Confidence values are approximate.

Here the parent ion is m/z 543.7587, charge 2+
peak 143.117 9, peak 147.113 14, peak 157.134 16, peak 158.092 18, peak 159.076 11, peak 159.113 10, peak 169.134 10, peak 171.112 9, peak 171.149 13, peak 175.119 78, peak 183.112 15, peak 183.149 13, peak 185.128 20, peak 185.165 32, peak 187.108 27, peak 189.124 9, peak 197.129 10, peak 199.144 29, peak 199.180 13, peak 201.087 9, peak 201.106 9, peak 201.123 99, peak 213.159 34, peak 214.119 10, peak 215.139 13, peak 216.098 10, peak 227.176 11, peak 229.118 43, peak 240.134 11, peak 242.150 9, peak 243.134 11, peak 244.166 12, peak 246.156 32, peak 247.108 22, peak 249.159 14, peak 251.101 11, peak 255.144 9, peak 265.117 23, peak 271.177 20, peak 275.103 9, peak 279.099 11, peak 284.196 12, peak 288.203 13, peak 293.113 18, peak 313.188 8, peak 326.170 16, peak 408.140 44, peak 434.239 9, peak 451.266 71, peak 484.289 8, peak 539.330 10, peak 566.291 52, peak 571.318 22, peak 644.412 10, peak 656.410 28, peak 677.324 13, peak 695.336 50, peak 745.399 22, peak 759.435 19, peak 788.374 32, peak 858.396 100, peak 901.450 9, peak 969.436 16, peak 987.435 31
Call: VEYEDYLR
Estimated confidence: 99%
Mods: none; Molecular formula: C49H71N11O17; Share of listed intensity explained: 52%; Cleavages seen: 7 of 7; From protein: L-ornithine N(5)-monooxygenase [NAD(P)H] (MMYC01_200892, A0A175WGD7); Species: Madurella mycetomatis; Observed mass: 1085.503 Da; Order not fixed by the main ion series: none
Labelled peaks:
158.09  y1-NH3
175.12  y1
201.12  a2
229.12  b2
251.10  internal DY-CO
265.12  internal EY-CO
271.18  y2-NH3
275.10  internal EY-H2O
279.10  internal DY
288.20  y2
293.11  internal EY
408.14  internal YED
434.24  y3-NH3
451.27  y3
566.29  y4
677.32  y5-H2O
695.34  y5
858.40  y6
969.44  y7-H2O
987.44  y7

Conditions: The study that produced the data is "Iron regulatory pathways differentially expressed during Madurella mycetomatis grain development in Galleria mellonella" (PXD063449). Sampled organism(s): Madurella mycetomatis. Enzymatic digestion was performed using trypsin. Fragmentation: HCD; instrument: Q Exactive.